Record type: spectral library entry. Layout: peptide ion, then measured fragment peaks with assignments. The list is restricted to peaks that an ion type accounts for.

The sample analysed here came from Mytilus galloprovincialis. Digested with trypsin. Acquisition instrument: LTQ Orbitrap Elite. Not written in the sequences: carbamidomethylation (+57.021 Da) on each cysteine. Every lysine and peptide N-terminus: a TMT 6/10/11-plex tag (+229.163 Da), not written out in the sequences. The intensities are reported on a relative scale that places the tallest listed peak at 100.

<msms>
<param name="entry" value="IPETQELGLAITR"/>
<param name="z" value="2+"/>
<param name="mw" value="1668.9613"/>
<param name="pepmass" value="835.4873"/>
<productMz>1327.724 1309.710 1230.666 1101.624 1097.602 1000.574 872.523 743.480 630.394 372.227 343.255 315.260 276.167 230.171 227.104 199.109 175.119</productMz>
<h>100 6 4 10 6 3 3 4 4 2 12 22 3 47 3 3 6</h>
<ann>"y12" "y12-H2O" "y11" "y10" "b8" "y9" "y8" "y7" "y6" "y3-NH3" "b1" "a1" "y2" "intact tag" "int(PE)" "int(PE-CO)" "y1"</ann>
</msms>
Confidence: 0.99

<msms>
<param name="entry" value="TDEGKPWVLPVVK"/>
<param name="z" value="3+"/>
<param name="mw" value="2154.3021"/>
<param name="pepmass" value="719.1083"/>
<productMz>1484.846 1166.744 883.617 784.550 671.465 574.415 475.344 446.244 383.208 376.276 230.170</productMz>
<h>7 21 9 29 100 9 25 16 8 33 42</h>
<ann>"b9" "y8" "y6" "y5" "y4" "y3" "y2" "b2" "int(PWV)" "y1" "intact tag"</ann>
</msms>
Confidence: 0.99

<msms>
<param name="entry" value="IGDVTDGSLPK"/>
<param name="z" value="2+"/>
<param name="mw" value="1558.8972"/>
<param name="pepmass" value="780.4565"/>
<productMz>1559.898 1217.666 1087.583 1069.569 1059.590 1045.615 974.500 956.491 946.500 887.468 845.490 830.447 802.456 730.468 715.422 673.444 614.372 586.414 586.377 515.303 514.301 473.329 400.276 376.277 343.255 315.260 230.170</productMz>
<h>10 12 26 6 18 11 50 10 17 13 5 38 2 31 10 7 9 9 4 65 2 97 4 13 18 20 100</h>
<ann>"precursor" "y10" "b9" "b9-H2O" "a9" "y8" "b8" "b8-H2O" "a8" "b7" "y6" "b6" "a6" "y5" "b5" "y4" "b4" "y3" "a4" "b3" "y8-H2O²⁺" "y2" "b2" "y1" "b1" "a1" "intact tag"</ann>
</msms>
Confidence: 0.99

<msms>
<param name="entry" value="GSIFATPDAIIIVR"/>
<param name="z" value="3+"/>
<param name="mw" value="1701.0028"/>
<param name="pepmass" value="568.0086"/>
<productMz>1089.583 1018.543 896.554 806.463 799.502 705.417 684.474 677.419 634.377 613.440 606.381 510.293 500.356 487.308 459.312 397.208 387.272 374.224 284.124 230.171 213.087 185.092 175.119 120.081</productMz>
<h>17 11 100 19 46 51 48 16 90 16 22 15 27 78 33 21 16 33 33 21 19 7 19 85</h>
<ann>"b9" "b8" "y8" "b6" "y7" "b5" "y6" "a5" "b4" "y5" "a4" "int(PDAII)" "y4" "b3" "a3" "int(PDAI)" "y3" "b2" "int(PDA)" "intact tag" "int(PD)" "int(PD-CO)" "y1" "F immonium"</ann>
</msms>
Confidence: 0.99